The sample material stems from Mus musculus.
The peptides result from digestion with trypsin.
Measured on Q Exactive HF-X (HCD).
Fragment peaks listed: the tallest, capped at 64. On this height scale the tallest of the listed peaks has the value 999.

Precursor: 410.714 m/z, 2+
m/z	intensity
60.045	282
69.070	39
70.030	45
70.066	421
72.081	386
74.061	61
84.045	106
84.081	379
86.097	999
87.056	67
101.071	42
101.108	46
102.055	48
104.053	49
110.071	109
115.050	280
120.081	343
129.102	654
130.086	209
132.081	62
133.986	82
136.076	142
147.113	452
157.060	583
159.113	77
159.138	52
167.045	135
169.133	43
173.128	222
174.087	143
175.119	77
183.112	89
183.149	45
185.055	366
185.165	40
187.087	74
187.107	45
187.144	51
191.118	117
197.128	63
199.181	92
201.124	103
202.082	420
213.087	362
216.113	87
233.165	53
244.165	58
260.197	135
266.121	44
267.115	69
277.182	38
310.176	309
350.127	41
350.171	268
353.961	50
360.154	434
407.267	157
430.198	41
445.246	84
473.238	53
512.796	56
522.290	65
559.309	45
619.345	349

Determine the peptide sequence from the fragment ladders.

Precursor neutral mass is 819.413 Da (m/z 410.714, charge state 2+).

Take water plus a proton (19.018) as the start and read the y series from the C-terminus:
y1 147.113: +128.095 = K
y2 260.197: +113.084 = L/I
y3 407.267: +147.070 = F
y4 522.290: +115.023 = D
y5 619.345: +97.055 = P
Between the last y ion and the whole peptide (MH+): 201.08 = a mass that would fit N + S

Partial sequence: (201.08 Da)PDFLK. Leu and Ile weigh the same, so both are written L.

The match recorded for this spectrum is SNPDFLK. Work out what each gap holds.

Gap 201.08 -> SN (201.075)
Peptide mass: 819.413 Da (calculated).

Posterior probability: 0.98
Identified fragments: 147.113 (y1), 260.197 (y2), 407.267 (y3), 522.290 (y4), 619.345 (y5), 310.176 (y5^2), 202.082 (b2), 129.102 (y1-H2O), 130.086 (y1-NH3), 185.055 (b2-NH3), 60.045 (a1), 174.087 (a2), 213.087 (PD internal), 360.154 (PDF internal), 473.238 (PDFL internal), 70.066 (imm P), 84.081 (imm K-NH3), 86.097 (imm L/I), 87.056 (imm N), 101.108 (imm K), 120.081 (imm F)